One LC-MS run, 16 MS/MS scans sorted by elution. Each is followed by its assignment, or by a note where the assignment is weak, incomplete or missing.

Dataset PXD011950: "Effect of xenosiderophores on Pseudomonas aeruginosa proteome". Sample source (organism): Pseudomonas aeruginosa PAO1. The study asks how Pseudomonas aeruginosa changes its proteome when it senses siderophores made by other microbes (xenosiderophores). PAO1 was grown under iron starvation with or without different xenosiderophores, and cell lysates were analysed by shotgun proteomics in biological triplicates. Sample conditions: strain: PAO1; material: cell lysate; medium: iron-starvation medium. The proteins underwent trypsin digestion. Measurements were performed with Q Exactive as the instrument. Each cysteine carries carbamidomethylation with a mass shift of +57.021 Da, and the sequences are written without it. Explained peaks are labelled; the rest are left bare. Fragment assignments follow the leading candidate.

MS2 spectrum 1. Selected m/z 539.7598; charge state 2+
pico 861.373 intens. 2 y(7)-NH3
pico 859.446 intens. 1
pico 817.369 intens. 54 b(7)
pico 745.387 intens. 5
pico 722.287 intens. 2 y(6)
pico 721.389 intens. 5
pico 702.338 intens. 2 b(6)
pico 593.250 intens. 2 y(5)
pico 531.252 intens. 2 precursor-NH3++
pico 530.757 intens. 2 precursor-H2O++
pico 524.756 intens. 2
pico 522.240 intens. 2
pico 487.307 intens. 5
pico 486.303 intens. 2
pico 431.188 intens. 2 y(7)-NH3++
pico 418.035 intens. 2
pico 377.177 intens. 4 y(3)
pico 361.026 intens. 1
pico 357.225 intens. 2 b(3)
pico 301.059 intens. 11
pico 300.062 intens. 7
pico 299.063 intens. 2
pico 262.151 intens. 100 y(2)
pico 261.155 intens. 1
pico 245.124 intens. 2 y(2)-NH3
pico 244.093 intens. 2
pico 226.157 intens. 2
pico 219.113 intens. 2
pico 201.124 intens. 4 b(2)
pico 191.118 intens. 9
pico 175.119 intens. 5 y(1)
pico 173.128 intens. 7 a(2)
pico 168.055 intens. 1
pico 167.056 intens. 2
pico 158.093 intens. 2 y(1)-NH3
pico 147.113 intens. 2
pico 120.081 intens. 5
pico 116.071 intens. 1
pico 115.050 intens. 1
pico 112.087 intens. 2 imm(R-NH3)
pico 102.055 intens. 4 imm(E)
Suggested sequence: SLRESEDSR
Confidence: very high
Chemical formula: C41H71N15O19; Mass error: -0.0 ppm; Organism: Pseudomonas aeruginosa

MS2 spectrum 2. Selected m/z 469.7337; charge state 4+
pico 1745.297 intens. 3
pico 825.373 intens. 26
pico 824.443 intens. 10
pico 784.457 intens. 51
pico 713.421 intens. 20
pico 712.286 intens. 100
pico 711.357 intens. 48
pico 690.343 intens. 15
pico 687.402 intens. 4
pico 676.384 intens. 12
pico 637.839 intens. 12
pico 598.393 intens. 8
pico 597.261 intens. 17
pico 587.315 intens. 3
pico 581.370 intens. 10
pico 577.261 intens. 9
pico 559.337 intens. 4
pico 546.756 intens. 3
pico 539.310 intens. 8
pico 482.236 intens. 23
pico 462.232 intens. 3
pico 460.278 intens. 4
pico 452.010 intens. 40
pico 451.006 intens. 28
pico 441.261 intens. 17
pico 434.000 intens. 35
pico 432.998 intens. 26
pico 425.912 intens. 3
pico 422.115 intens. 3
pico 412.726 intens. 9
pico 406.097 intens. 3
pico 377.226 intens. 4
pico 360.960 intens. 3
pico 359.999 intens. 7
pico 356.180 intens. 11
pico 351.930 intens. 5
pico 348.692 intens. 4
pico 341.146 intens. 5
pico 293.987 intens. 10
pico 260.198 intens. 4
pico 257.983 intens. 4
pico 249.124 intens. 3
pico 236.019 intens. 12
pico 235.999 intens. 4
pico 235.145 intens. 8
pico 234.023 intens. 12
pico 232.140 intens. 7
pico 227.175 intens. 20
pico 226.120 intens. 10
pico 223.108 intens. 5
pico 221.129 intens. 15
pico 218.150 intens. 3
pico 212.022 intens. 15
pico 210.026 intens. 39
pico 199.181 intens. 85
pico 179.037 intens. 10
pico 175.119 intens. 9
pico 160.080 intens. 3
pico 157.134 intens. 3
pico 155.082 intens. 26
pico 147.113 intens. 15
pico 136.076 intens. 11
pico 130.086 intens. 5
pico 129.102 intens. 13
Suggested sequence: no confident match

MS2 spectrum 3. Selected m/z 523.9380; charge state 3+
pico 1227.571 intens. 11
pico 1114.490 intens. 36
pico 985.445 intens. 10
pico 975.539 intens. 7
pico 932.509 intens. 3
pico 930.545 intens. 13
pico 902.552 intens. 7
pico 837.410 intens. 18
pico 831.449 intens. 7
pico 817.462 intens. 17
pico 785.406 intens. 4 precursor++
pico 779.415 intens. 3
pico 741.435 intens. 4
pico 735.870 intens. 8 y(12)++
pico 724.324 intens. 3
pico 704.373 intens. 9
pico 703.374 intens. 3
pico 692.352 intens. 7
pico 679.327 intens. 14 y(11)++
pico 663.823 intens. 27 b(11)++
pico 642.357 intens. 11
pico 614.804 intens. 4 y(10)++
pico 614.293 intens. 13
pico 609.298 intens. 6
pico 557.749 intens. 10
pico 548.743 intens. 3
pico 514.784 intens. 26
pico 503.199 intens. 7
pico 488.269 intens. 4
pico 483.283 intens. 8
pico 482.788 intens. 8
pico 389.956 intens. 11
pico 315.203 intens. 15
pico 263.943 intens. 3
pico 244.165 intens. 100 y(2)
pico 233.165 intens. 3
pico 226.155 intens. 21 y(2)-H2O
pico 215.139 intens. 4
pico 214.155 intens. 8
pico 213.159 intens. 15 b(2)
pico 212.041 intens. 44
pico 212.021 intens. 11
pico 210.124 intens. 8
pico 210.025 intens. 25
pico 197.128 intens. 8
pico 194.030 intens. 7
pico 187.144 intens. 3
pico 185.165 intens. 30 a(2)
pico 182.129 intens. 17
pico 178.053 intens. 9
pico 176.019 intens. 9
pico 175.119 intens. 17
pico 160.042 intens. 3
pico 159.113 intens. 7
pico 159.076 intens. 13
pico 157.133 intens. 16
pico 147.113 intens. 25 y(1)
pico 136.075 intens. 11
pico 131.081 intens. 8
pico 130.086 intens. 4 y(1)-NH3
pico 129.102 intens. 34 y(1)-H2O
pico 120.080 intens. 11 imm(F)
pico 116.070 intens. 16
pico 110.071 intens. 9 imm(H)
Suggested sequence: VLEAFRHEQTDPK
Confidence: high
Chemical formula: C69H108N20O22; Mass error: -1.6 ppm; Organism: Pseudomonas aeruginosa

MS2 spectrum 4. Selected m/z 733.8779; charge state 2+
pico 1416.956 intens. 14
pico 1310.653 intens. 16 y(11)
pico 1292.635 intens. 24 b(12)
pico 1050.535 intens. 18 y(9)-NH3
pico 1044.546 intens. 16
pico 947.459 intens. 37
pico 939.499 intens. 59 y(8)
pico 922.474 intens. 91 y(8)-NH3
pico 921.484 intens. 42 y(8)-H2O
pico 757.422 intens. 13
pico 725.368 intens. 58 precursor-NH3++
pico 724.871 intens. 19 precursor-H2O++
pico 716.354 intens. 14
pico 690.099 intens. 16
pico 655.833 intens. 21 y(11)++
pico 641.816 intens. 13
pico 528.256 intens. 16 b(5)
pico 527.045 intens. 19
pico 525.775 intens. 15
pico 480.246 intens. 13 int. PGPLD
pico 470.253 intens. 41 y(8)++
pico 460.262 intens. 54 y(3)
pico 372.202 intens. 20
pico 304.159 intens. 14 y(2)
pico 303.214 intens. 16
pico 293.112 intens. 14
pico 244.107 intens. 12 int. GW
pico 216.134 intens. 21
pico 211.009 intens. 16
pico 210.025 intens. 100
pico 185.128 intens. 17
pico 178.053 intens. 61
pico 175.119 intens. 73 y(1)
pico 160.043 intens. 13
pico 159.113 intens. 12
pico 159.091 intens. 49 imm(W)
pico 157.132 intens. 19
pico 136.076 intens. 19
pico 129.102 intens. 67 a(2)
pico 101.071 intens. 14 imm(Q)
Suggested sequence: GVGWQPGPLDRER
Confidence: high
Chemical formula: C64H99N21O19; Mass error: -0.9 ppm; Organism: Pseudomonas aeruginosa

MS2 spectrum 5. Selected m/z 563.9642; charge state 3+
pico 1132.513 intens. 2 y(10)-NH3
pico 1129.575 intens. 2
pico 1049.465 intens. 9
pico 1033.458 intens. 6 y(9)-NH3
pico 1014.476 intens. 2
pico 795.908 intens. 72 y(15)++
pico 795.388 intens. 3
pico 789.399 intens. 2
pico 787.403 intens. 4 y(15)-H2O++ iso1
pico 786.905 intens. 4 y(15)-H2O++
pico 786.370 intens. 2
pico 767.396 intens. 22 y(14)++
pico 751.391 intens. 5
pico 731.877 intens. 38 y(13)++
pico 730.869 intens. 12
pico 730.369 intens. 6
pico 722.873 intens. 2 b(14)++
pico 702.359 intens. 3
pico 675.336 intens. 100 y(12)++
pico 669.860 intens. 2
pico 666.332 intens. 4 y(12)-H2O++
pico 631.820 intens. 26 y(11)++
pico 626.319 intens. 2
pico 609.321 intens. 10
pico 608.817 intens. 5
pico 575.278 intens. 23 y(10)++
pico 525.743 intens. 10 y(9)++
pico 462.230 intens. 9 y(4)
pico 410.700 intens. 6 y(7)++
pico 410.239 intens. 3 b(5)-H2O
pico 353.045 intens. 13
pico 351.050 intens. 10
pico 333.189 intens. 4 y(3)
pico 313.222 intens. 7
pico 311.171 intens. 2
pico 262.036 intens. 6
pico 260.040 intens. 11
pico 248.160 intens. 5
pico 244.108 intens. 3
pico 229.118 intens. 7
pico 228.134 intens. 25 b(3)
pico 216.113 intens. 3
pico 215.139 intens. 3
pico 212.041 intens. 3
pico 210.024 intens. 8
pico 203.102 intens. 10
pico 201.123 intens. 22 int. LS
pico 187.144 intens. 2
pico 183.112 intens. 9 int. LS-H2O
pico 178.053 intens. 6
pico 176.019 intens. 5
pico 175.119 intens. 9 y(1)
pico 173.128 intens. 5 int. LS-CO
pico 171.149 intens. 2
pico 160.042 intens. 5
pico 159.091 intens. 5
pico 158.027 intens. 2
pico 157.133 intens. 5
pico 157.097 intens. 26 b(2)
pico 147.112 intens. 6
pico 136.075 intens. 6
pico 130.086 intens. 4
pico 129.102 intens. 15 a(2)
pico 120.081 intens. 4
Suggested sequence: VGALSIVTESRDESAR
Confidence: very high
Chemical formula: C69H120N22O27; Mass error: +0.9 ppm; Organism: Pseudomonas aeruginosa

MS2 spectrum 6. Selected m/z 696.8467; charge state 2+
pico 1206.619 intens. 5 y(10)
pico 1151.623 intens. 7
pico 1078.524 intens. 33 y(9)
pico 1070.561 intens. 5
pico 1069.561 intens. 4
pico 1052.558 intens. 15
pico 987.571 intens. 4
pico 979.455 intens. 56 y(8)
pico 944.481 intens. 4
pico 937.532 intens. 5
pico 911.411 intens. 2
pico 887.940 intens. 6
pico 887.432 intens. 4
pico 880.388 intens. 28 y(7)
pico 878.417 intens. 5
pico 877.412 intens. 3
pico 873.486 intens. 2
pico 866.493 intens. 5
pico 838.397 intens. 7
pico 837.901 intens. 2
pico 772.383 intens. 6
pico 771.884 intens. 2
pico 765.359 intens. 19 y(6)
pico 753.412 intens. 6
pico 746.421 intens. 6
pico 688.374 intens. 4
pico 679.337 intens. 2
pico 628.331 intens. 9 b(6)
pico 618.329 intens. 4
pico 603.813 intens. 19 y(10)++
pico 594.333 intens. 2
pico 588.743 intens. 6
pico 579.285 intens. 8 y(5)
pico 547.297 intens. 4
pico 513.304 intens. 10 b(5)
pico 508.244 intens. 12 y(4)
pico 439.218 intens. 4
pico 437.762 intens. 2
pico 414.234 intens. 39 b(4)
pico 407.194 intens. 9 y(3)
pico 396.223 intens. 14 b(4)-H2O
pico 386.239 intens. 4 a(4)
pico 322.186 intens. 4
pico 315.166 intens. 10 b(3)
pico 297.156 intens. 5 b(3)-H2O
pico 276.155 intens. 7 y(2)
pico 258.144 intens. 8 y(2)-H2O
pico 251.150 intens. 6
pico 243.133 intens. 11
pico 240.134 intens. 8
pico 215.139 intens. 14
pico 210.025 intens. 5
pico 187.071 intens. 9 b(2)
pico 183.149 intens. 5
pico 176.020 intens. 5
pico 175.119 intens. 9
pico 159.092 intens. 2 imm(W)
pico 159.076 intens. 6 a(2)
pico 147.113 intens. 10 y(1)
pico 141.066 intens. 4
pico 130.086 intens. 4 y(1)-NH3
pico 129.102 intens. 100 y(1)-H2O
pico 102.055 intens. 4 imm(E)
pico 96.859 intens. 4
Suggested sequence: GEKVVDWATMEK
Confidence: very high
Chemical formula: C61H97N15O20S; Mass error: +2.4 ppm; Organism: Pseudomonas aeruginosa

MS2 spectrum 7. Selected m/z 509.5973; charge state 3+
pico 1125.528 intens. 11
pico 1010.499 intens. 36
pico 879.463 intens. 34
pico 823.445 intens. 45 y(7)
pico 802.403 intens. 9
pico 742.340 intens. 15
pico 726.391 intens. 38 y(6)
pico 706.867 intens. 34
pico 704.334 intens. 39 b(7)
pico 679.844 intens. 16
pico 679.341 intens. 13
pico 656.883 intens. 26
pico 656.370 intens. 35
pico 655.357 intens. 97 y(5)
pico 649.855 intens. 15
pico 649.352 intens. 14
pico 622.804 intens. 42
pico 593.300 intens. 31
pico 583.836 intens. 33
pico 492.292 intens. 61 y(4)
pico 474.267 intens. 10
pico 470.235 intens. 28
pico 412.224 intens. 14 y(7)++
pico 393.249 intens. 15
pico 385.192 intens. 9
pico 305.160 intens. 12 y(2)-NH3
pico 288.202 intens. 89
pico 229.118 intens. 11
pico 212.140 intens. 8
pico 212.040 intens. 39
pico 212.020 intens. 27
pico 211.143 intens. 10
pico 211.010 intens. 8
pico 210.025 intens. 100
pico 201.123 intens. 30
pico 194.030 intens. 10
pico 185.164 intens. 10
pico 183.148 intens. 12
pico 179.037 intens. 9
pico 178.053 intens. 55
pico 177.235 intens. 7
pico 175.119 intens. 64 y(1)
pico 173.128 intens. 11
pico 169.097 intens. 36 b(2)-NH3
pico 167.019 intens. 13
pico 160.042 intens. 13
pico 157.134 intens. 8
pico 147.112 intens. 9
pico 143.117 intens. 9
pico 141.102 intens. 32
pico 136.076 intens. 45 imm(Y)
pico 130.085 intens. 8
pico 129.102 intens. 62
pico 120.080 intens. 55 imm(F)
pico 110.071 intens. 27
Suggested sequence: GKFADGQPAYGIFR
Confidence: high
Chemical formula: C71H103N19O19; Mass error: +1.5 ppm; Organism: Pseudomonas aeruginosa

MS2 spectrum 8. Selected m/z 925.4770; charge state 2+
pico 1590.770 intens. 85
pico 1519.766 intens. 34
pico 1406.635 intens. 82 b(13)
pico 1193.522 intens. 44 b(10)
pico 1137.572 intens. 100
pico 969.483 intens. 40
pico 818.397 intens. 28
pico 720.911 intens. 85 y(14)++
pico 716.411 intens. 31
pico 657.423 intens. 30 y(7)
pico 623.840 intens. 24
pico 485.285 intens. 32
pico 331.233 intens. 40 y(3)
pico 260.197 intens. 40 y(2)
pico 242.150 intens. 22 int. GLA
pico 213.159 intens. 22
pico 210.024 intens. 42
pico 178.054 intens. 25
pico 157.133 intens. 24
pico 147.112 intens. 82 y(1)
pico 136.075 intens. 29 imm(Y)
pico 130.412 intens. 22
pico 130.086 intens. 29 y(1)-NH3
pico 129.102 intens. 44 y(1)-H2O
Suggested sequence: YMDAQRGELEVGGLALK
Confidence: high
Chemical formula: C80H132N22O26S; Mass error: -0.5 ppm; Organism: Pseudomonas aeruginosa

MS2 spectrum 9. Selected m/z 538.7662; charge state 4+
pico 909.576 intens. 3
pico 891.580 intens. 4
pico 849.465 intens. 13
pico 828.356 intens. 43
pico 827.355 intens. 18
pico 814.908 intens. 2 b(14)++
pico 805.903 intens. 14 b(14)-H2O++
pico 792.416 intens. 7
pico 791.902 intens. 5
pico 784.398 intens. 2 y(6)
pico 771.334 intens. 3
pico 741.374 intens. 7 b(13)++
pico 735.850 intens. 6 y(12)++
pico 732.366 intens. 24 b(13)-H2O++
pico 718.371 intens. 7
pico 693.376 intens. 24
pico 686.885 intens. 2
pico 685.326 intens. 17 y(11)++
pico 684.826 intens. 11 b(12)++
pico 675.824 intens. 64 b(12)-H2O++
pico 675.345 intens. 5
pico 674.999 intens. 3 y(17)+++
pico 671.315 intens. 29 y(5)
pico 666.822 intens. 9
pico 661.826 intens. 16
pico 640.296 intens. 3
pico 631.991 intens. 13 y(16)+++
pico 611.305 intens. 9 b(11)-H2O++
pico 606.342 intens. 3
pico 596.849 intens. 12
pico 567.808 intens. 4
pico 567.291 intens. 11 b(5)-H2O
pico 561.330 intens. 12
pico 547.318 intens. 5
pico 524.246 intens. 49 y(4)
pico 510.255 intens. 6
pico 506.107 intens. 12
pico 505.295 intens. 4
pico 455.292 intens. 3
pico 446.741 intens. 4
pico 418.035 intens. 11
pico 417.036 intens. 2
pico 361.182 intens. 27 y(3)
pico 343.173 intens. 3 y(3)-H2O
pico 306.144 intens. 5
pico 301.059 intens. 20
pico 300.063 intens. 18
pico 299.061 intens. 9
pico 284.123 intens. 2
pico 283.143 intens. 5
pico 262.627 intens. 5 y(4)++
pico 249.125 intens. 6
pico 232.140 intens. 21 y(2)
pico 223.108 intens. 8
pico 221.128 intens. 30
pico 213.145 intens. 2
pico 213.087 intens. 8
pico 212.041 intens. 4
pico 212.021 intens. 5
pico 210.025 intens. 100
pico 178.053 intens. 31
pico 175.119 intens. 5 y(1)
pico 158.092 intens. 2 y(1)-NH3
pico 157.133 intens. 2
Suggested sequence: EELRGPTGERNELFYEGR
Confidence: very high
Chemical formula: C92H142N28O32; Mass error: +0.6 ppm; Organism: Pseudomonas aeruginosa

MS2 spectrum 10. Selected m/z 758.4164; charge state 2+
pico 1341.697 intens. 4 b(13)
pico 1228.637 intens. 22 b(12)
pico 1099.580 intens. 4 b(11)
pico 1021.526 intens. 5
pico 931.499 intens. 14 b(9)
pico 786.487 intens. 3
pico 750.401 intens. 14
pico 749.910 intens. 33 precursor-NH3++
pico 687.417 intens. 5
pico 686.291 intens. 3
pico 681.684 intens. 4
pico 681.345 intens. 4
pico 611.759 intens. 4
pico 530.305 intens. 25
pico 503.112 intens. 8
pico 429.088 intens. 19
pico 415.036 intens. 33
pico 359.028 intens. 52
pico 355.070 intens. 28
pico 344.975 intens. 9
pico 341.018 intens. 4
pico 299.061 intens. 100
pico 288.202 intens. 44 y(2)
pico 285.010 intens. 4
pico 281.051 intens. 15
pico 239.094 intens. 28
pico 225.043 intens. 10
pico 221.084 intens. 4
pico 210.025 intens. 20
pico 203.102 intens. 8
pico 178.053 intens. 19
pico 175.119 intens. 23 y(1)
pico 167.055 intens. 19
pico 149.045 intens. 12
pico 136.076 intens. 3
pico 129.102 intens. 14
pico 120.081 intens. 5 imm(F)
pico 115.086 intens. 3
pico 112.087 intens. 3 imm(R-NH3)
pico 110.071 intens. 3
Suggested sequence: RLFSGGEALPAELR
Confidence: high
Chemical formula: C67H110N20O20; Mass error: -1.5 ppm; Organism: Pseudomonas aeruginosa

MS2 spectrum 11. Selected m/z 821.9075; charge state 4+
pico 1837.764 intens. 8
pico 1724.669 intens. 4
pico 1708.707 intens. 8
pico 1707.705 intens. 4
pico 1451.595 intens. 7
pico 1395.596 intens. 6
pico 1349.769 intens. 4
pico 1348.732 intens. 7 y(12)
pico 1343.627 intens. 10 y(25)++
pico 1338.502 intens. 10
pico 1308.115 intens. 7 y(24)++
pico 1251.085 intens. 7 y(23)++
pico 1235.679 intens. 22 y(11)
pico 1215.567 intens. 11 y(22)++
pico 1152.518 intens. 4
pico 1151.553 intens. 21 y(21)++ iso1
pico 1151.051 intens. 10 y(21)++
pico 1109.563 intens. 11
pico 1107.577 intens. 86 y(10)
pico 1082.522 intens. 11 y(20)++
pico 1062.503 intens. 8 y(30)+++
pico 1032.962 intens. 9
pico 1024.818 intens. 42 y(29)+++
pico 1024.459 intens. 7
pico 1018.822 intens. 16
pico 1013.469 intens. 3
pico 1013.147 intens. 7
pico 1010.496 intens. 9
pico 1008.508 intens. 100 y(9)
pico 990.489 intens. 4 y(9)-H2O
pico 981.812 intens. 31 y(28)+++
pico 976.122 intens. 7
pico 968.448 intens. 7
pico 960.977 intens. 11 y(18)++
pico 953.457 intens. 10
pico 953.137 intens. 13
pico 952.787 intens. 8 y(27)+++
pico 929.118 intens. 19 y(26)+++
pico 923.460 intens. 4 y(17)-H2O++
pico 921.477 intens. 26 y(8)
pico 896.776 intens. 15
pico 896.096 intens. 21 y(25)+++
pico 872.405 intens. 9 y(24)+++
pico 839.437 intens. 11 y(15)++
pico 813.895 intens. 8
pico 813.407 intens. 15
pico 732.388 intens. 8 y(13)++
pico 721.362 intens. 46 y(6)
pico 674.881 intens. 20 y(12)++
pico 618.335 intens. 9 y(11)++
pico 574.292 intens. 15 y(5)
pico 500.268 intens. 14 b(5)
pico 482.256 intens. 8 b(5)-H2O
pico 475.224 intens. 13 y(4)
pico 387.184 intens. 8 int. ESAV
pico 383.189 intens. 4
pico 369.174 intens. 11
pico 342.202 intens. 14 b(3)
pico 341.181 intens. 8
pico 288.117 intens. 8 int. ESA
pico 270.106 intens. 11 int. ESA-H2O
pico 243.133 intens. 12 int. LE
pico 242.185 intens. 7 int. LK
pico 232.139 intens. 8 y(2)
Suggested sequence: VLESAVANAEHNEGADVDDLKVSTVFVNEGR
Confidence: very high
Chemical formula: C139H222N40O52; Mass error: +1.6 ppm; Organism: Pseudomonas aeruginosa

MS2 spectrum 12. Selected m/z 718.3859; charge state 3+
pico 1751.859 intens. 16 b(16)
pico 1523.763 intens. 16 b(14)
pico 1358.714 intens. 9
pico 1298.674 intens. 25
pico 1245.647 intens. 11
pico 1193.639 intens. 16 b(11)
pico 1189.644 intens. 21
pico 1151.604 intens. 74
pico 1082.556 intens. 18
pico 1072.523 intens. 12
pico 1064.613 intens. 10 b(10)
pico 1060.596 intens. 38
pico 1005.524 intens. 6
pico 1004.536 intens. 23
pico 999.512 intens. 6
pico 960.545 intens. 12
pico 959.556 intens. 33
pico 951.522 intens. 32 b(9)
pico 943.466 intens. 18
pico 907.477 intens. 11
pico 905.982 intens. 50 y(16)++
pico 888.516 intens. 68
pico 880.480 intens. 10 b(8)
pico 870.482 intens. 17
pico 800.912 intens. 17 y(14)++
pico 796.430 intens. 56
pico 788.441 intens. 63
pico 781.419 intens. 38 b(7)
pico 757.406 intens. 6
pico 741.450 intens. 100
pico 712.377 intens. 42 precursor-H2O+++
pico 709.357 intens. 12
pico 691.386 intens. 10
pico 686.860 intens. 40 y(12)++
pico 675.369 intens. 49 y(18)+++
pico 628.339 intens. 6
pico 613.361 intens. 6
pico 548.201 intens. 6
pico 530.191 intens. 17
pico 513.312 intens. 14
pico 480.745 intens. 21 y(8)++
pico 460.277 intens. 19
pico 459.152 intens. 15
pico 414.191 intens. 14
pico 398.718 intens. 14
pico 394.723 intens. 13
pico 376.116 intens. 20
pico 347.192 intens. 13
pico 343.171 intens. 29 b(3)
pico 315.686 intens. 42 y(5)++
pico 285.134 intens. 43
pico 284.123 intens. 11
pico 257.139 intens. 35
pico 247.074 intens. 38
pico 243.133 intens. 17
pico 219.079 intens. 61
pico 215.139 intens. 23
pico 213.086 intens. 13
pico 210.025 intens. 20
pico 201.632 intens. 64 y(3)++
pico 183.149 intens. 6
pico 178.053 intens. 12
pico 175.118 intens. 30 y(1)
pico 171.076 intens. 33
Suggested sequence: EGRPIIDVALENTDLDRAR
Confidence: high
Chemical formula: C90H153N29O32; Mass error: +5.7 ppm; Organism: Pseudomonas aeruginosa
Looks chimeric with: DMETAFPALLAEK, charge 2, m/z 718.36; its peaks: 247.074 (b(2)); 347.192 (y(3)); 376.116 (b(3)); 460.277 (y(4)); 548.201 (b(5)); 741.450 (y(7)); 888.516 (y(8)); 959.556 (y(9)); 1060.596 (y(10)); 1189.644 (y(11))

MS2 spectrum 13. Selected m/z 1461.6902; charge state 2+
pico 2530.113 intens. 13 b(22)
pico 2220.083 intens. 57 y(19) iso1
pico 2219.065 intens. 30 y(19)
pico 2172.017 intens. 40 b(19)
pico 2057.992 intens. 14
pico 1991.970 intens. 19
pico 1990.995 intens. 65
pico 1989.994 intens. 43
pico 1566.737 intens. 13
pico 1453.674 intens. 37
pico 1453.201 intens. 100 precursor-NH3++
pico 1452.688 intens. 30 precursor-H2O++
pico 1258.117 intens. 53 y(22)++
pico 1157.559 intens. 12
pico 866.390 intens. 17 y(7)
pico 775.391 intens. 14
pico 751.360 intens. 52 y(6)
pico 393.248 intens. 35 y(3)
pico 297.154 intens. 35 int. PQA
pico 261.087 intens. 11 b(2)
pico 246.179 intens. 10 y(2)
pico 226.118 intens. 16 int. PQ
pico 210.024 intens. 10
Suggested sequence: EMFPQAPYIARPGNINAWDNEDFVK
Confidence: high
Chemical formula: C133H192N34O39S; Mass error: -5.1 ppm; Organism: Pseudomonas aeruginosa

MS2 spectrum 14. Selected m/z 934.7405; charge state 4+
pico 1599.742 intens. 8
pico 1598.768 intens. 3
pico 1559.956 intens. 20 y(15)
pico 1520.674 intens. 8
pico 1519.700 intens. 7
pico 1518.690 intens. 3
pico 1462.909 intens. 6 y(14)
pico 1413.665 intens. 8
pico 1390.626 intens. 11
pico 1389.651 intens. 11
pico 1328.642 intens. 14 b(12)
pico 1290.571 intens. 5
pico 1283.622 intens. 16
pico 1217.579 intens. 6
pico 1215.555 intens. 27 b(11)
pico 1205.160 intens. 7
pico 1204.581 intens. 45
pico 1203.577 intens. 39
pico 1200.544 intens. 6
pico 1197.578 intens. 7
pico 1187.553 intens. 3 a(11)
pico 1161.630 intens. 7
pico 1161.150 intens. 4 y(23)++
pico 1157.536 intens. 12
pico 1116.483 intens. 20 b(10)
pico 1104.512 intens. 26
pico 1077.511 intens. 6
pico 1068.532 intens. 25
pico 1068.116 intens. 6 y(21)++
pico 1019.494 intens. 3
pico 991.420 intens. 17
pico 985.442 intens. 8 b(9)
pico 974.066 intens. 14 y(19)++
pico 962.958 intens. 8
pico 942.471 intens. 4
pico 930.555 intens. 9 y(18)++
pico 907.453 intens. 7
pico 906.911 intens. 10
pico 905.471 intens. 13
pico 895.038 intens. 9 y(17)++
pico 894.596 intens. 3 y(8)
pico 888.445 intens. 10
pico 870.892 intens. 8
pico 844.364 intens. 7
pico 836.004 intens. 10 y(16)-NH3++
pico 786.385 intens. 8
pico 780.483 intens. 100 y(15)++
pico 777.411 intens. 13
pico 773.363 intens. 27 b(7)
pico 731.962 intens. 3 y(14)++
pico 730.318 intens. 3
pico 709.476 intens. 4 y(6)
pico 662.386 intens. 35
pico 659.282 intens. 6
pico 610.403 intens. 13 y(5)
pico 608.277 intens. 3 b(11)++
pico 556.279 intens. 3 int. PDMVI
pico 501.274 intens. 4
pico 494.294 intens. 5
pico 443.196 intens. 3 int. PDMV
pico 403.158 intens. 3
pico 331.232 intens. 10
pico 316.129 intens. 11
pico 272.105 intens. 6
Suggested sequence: KDGETELPDMVISGESTSATQPPGVTTLGKVPLKPR
Confidence: high
Chemical formula: C161H271N43O56S; Mass error: -1.9 ppm; Organism: Pseudomonas aeruginosa

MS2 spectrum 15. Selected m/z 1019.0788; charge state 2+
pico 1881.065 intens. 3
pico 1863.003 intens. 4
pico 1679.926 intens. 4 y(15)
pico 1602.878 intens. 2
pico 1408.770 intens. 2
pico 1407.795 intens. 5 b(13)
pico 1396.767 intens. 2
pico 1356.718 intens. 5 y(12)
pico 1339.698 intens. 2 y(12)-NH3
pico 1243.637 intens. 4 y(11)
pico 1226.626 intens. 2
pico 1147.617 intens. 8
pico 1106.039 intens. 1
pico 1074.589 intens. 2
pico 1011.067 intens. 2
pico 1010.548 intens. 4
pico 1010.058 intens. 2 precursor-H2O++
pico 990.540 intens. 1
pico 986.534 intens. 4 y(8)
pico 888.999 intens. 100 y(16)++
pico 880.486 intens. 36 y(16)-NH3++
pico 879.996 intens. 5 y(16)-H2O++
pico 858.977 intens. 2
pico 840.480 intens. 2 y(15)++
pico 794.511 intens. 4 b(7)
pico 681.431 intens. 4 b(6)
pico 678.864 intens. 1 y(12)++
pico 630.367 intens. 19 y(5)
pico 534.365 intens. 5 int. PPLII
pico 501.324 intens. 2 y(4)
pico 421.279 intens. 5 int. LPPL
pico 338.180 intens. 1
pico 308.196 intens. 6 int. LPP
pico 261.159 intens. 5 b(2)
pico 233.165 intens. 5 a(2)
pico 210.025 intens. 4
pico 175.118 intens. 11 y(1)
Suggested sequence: FLPPLIIGAEQIDEVARR
Confidence: high
Chemical formula: C93H153N25O26; Mass error: +0.6 ppm; Organism: Pseudomonas aeruginosa

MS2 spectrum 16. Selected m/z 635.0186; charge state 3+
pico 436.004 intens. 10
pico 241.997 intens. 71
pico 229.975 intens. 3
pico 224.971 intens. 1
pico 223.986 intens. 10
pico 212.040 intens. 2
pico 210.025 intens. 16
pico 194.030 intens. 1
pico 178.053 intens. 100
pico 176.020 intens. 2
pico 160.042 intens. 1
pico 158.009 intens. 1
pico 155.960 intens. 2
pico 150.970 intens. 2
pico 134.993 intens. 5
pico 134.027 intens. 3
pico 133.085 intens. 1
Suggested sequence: unknown